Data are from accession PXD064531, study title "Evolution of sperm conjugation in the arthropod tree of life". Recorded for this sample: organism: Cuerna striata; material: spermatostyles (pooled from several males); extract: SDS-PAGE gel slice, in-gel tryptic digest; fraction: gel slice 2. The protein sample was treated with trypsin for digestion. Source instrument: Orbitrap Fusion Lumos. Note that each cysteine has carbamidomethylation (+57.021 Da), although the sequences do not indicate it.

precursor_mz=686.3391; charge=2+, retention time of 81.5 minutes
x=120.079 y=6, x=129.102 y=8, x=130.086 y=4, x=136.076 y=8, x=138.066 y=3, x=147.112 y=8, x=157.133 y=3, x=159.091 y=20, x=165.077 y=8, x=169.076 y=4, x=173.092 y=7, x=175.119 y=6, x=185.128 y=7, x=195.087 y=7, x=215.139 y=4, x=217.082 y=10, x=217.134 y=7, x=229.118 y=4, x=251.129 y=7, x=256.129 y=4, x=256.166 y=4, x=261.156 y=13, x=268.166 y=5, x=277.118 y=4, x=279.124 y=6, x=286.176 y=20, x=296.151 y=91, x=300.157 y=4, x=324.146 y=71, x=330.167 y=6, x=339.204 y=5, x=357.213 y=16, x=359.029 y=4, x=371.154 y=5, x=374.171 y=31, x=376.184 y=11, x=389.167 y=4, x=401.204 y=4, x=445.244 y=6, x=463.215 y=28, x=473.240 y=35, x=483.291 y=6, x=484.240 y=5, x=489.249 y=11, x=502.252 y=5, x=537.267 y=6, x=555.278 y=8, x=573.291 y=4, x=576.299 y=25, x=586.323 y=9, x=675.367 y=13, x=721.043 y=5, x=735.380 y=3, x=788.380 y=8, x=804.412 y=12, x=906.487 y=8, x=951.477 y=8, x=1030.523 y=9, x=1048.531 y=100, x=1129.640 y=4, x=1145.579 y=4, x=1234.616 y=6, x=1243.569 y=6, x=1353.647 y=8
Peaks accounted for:
- 147.11: y1+
- 261.16: y3+
- 376.18: y4+
- 463.22: y5+
- 576.30: y6+
- 675.37: y7+
- 804.41: y8+
- 951.48: y9+
- 1048.53: y10+
- 1234.62: y11+
- 324.15: b2+
- 129.10: y1-H2O+
- 130.09: y1-NH3+
- 1030.52: y10-H2O+
- 296.15: a2+
- 229.12: internal EV
- 277.12: internal FE
- 374.17: internal PFE
- 473.24: internal PFEV
- 586.32: internal PFEVI
- 120.08: immonium F
- 159.09: immonium W
Plausible peptides:
  HWPFEVISDGGK [99%]
Monoisotopic mass: 1370.6619 Da
Precursor mass error: +1.3 ppm
Matched intensity: 66%
Cleavages seen: 10 of 11